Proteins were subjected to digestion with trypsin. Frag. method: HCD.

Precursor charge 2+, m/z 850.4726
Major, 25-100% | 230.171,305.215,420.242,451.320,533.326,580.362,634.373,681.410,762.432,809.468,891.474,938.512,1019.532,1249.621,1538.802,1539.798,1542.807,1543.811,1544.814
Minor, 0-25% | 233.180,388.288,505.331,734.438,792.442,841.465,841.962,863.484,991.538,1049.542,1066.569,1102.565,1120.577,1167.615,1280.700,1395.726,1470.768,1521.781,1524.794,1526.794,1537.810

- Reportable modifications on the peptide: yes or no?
  Yes. Reportable: a TMTpro tag on the N-terminus and a TMTpro tag on K9.

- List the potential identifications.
    (tmtpro)-DLTQEQTEK(tmtpro) (very strong)

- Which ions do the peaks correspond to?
  305.215 tag ion; 420.242 b1; 451.320 y1; 505.331 a2; 533.326 b2; 580.362 y2; 634.373 b3; 681.410 y3; 734.438 a4; 762.432 b4; 792.442 y4-17; 809.468 y4; 841.465 parent-18^2; 841.962 parent-17^2; 863.484 a5; 891.474 b5; 938.512 y5; 991.538 a6; 1019.532 b6; 1049.542 y6-17; 1066.569 y6; 1102.565 b7-18; 1120.577 b7; 1167.615 y7; 1249.621 b8; 1280.700 y8

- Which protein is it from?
  FAS-associated factor 2 (FAF2, Q96CS3), residues 8 to 16.

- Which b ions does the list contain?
  b1, b2, b3, b4, b5, b6, b7 and b8.

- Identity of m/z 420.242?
  m/z 420.242 is labelled b1, which refers to the first residue (D), charge 1+.

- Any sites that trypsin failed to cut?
  It has none.